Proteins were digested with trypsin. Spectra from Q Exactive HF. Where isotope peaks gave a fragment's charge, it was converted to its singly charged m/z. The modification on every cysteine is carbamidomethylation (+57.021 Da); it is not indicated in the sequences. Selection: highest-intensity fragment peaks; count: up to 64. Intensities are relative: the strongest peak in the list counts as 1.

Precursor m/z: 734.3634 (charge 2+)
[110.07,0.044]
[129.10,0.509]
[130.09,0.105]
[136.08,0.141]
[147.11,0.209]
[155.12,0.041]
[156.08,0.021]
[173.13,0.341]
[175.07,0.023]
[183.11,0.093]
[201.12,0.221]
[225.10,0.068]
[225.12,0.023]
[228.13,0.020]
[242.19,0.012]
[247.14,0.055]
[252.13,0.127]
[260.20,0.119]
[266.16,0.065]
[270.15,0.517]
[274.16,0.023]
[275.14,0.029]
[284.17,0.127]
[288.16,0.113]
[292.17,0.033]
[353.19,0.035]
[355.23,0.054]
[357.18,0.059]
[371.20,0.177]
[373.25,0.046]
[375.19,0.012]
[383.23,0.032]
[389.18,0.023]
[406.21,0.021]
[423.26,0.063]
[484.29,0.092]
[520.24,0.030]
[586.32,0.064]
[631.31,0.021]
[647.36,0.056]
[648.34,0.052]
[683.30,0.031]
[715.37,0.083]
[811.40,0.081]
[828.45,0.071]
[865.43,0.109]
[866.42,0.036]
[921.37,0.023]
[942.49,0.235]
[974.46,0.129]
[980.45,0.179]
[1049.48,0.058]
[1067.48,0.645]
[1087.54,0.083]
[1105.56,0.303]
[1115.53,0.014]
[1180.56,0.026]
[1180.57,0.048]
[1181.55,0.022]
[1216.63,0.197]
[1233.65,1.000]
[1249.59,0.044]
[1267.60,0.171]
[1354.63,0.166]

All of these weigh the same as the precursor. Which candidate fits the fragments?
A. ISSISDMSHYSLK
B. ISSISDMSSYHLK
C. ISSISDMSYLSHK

C: ISSISDMSYLSHK. Matching the b and y ions to the spectrum gives 11 for A, 11 for B and 13 for C.

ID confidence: very high, 99%
Identified fragments:
1067.48: y9
270.15: b3-H2O
129.10: y1-H2O
173.13: a2
201.12: b2
147.11: y1
980.45: y8
371.20: y3
1267.60: y11
1354.63: y12
136.08: immonium Y
284.17: y2
288.16: b3
865.43: y7
130.09: y1-NH3
183.11: b2-H2O
484.29: y4
225.10: internal-SH
266.16: y2-H2O
1049.48: y9-H2O
647.36: y5
1249.59: y11-H2O
110.07: immonium H
353.19: y3-H2O
383.23: b4-H2O
1180.56: y10
175.07: internal-SS
375.19: internal-SSIS